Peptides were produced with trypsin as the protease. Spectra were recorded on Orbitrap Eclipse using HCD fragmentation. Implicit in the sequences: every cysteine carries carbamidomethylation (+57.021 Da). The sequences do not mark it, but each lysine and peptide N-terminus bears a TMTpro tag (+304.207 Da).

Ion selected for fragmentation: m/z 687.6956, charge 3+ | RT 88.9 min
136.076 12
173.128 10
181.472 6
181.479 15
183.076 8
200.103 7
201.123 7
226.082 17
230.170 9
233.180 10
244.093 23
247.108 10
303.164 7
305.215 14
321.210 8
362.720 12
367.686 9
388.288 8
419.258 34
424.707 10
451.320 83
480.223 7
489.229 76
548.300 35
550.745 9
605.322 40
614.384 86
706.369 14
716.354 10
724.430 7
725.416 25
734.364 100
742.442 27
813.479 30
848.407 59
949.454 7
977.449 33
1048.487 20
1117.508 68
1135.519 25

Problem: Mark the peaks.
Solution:
136.076 immonium Y
173.128 int SL-CO
200.103 int AQ
201.123 int SL
226.082 int EN-H2O
244.093 int EN
305.215 whole tag
419.258 b1
451.320 y1
548.300 b2
605.322 b3
614.384 y2
706.369 a4
716.354 b4-H2O
724.430 y3-H2O
725.416 y3-NH3
734.364 b4
742.442 y3
813.479 y4
848.407 b5
949.454 a6
977.449 b6
1048.487 b7
1117.508 b8-H2O
1135.519 b8

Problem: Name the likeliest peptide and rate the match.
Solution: {"NEGENEASLAQYK": 0.99}

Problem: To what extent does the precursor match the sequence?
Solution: Calc. m/z 687.6963, error -1.1 ppm.

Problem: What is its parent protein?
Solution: Small ribosomal subunit protein mS35 (Mrps35, Q8BJZ4, Mus musculus), residues 298 to 310.

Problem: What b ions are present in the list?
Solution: b1, b2, b3, b4, b5, b6, b7 and b8.